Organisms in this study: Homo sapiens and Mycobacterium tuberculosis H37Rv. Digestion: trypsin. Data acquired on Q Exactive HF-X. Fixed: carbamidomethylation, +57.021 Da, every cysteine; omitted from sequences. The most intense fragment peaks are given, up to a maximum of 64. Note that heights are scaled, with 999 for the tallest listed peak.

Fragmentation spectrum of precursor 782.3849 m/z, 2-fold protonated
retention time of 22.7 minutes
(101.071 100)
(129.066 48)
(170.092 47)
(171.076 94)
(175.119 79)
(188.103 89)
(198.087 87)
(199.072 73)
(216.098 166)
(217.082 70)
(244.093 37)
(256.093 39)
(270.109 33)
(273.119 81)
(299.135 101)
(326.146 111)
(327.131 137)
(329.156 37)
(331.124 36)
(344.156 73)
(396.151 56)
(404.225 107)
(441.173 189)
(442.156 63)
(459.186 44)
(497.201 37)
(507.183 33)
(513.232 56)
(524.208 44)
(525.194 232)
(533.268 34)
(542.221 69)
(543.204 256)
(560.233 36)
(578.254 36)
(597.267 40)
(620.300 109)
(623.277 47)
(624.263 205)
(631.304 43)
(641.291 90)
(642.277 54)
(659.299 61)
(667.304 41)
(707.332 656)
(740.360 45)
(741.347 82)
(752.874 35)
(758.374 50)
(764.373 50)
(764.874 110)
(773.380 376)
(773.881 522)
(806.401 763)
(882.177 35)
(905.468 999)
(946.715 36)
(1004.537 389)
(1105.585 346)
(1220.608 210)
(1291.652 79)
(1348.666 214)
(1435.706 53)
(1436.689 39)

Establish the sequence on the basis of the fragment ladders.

The precursor is at m/z 782.3849, its charge is 2+, and its neutral mass is 1562.755 Da.

In the y series, reading runs from the C-terminus and begins at water plus a proton (19.018):
y1 175.119: +156.101 = R
y? 404.225: +229.106 = a gap, perhaps Q + T
y? 533.268: +129.043 = E
y? 620.300: +87.032 = S
y? 707.332: +87.032 = S
y? 806.401: +99.069 = V
y? 905.468: +99.067 = V
y? 1004.537: +99.069 = V
y? 1105.585: +101.048 = T
y? 1220.608: +115.023 = D
y? 1291.652: +71.044 = A
y? 1348.666: +57.014 = G
y? 1435.706: +87.040 = S
From the end of the y ladder to the whole peptide (MH+): 128.06 = Q

b series, N-terminal end first, starting from the mass of a proton (1.007):
b2 216.098: +215.091 = a gap, perhaps N + T, or Q + S
b3 273.119: +57.021 = G
b4 344.156: +71.037 = A
b5 459.186: +115.030 = D
b6 560.233: +101.047 = T
b7 659.299: +99.066 = V
b8 758.374: +99.075 = V

From these steps alone: QSGADTVVVSSE(229.106 Da)R.

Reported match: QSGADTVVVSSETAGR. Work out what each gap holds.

229.106: TAG, 229.106 by calculation
Its calculated mass is 1562.754 Da, and the precursor gives 1562.755.

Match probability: 99%
Annotation:
y1: 175.119
y4: 404.225
y5: 533.268
y6: 620.300
y7: 707.332
y8: 806.401
y9: 905.468
y10: 1004.537
y11: 1105.585
y12: 1220.608
y13: 1291.652
y14: 1348.666
y15: 1435.706
b2: 216.098
b3: 273.119
b4: 344.156
b5: 459.186
b6: 560.233
b7: 659.299
b8: 758.374
b2-H2O: 198.087
b2-NH3: 199.072
b3-NH3: 256.093
b4-H2O: 326.146
b4-NH3: 327.131
b5-H2O: 441.173
b5-NH3: 442.156
b6-H2O: 542.221
b6-NH3: 543.204
b7-H2O: 641.291
b7-NH3: 642.277
b8-H2O: 740.360
b8-NH3: 741.347
a1: 101.071
a2: 188.103
a7: 631.304
precursor-H2O²⁺: 773.380
internal GA: 129.066
internal DT: 217.082
internal GAD: 244.093
internal SGAD: 331.124
precursor-H2O²⁺ isotope: 773.881